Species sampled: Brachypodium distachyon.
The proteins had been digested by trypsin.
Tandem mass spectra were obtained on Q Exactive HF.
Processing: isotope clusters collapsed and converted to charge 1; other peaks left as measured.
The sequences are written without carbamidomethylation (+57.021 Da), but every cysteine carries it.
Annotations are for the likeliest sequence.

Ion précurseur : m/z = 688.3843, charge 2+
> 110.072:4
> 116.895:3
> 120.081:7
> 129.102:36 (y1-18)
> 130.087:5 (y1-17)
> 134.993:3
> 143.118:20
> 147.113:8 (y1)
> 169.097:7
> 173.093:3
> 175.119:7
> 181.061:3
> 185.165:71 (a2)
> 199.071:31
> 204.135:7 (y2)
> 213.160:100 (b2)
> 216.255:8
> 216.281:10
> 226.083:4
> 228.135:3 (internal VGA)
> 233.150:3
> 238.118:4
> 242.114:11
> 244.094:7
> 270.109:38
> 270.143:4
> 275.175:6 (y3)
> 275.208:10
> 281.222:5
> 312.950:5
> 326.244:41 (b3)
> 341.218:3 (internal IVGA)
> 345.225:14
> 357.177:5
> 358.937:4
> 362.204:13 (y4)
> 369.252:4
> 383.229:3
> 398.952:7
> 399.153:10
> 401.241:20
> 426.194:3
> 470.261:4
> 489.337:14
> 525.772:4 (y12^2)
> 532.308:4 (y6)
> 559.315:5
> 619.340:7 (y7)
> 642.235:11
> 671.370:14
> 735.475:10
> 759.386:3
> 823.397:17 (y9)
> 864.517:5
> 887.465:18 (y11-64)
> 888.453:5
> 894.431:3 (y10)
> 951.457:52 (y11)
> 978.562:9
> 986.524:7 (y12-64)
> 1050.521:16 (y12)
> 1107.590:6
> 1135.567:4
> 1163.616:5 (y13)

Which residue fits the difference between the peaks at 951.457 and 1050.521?
Taking the difference yields 99.064, in agreement with valine (V), residue mass 99.068.

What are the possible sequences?
VIIVGAGM(ox)SGISAGK
P(correct): 0.99
Other possibilities: none found

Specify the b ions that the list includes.
b2 and b3.

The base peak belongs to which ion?
The ion b2 gives the peak at m/z 213.160; it corresponds to the first 2 residues (VI), charge 1+.